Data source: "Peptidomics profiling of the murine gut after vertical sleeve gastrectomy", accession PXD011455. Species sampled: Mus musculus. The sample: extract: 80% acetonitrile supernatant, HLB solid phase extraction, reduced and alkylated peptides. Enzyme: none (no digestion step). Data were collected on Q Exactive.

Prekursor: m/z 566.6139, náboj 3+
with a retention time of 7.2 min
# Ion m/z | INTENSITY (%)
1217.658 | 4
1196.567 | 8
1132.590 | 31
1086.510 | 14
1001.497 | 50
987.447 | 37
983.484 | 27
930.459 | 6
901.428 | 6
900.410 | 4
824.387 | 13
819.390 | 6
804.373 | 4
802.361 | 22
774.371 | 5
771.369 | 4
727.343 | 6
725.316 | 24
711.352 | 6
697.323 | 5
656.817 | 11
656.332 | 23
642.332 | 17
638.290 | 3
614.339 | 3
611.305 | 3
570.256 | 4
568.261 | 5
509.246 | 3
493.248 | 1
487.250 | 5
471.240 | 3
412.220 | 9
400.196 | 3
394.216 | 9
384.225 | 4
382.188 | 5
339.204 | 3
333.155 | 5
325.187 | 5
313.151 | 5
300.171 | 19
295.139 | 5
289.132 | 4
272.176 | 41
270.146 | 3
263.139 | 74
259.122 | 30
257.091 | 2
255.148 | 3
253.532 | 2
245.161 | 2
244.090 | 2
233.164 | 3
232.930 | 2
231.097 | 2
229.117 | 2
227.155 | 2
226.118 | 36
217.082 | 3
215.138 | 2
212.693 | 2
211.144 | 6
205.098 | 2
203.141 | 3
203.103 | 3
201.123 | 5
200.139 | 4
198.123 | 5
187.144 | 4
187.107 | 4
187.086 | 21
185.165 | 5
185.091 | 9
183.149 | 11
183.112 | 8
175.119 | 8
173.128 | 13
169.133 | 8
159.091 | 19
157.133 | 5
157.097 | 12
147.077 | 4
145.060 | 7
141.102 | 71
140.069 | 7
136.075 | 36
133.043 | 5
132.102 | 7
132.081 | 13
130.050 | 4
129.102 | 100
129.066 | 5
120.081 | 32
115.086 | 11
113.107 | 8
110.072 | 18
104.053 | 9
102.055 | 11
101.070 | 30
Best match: LWSPQVSEDGKAHPF
Probability: 99%
Other contenders: none close
Modifications: none; Chemical formula: C78H112N20O23; Precursor error: -0.6 ppm; Protein match: PDZ and LIM domain protein 3 (Pdlim3, O70209); Residues: 87-101; Organism: Mus musculus; Precursor neutral mass: 1696.820 Da; Residues whose order the peaks leave open: L1-W2, P4-Q5, D9-K11, P14-F15
Peaks accounted for: 101.070 is imm Q, 102.055 is imm E, 110.072 is imm H, 120.081 is imm F, 159.091 is imm W, 263.139 is y2, 272.176 is a2, 295.139 is int SPQ-H2O, 300.171 is b2, 313.151 is int SPQ, 325.187 is int PQV, 382.188 is y3-H2O, 394.216 is int GKAH, 400.196 is y3, 412.220 is int SPQV, 471.240 is y4, 656.332 is y12^2, 771.369 is y7, 900.410 is y8, 987.447 is y9, 1086.510 is y10, 1196.567 is y11-H2O